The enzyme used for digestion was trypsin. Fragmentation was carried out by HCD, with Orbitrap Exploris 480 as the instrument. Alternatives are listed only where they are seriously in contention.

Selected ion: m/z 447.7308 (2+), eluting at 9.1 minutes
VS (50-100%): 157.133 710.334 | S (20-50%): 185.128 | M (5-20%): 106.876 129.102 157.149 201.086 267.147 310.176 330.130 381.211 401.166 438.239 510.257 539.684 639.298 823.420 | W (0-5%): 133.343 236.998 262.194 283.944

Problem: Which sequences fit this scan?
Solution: ALAEEAYK, probability 0.99

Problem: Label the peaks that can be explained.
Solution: 710.33 (y_6), 157.13 (a_2), 185.13 (b_2), 310.18 (y_2), 639.30 (y_5), 401.17 (int AEEA), 510.26 (y_4), 129.10 (y_1-H2O), 201.09 (int AE), 823.42 (y_7), 381.21 (y_3), 330.13 (int AEE)

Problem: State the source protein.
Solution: Aminopeptidase (CPZ25_020155, A0A4P9CCT0), residues 40 to 47.